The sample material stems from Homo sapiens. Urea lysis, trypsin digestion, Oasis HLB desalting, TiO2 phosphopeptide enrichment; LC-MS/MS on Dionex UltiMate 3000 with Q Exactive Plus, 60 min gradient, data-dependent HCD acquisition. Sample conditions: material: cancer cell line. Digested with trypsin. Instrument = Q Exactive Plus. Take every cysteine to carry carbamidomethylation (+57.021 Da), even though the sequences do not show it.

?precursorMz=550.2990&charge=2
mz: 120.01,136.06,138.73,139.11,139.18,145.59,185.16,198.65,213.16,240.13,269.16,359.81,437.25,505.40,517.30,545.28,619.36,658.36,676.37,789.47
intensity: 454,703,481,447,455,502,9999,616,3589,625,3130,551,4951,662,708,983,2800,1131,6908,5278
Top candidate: LVIGS[+79.9663]LPAHL (0.99)
Mods: phosphorylation on S5 | Calculated mass: 1098.5838 Da | Precursor mass error: -0.4 ppm | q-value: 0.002 | Organism: Homo sapiens | Termini: one end was not made by the enzyme | Residues whose order the peaks leave open: L1-V2, I3-L6, P7-A8, H9-L10
Annotated peaks:
a2: 185.16
b2: 213.16
y2: 269.16
y4: 437.25
y6-H3PO4: 619.36
y7-H3PO4: 676.37
y8-H3PO4: 789.47